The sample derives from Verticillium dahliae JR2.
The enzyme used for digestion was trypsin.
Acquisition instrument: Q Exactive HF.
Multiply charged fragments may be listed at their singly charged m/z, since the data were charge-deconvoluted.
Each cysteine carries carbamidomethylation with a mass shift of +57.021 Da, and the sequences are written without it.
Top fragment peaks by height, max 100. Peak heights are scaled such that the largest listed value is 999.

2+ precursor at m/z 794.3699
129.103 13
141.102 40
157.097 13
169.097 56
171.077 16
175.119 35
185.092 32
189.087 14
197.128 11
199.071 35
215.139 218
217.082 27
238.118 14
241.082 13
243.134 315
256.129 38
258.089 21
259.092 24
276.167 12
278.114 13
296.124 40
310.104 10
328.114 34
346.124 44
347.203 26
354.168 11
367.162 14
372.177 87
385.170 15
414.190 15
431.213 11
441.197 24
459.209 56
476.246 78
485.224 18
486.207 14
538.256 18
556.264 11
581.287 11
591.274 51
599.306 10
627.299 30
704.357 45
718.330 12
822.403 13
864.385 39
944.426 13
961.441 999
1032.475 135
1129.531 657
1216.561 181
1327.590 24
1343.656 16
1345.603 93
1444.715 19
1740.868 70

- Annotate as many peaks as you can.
  175.119 y1, 276.167 y2, 347.203 y3, 476.246 y4, 591.274 y5, 704.357 y6, 864.385 y7, 961.441 y8, 1032.475 y9, 1129.531 y10, 1216.561 y11, 1345.603 y12, 243.134 b2, 372.177 b3, 459.209 b4, 556.264 b5, 627.299 b6, 1327.590 y12-H2O, 354.168 b3-H2O, 441.197 b4-H2O, 538.256 b5-H2O, 215.139 a2, 431.213 a4, 599.306 a6, 141.102 int(PA-CO), 157.097 int(SP-CO), 169.097 int(PA), 185.092 int(SP), 189.087 int(ES-CO), 199.071 int(ES-H2O), 217.082 int(ES), 238.118 int(SPA-H2O), 241.082 int(EE-H2O), 256.129 int(SPA), 258.089 int(PC), 259.092 int(EE), 328.114 int(EES-H2O), 346.124 int(EES), 385.170 int(ESPA)

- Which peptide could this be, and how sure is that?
  * LEESPAPCLDEATR (99%)

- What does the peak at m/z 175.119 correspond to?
  m/z 175.119: y1, the last residue (R), charge 1+.

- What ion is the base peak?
  Ion y8 is the peak at m/z 961.441: the last 8 residues (PCLDEATR), charge 1+.

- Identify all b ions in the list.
  b2, b3, b4, b5 and b6.

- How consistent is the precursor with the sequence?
  We calculate m/z 794.3696, so the error is +0.4 ppm.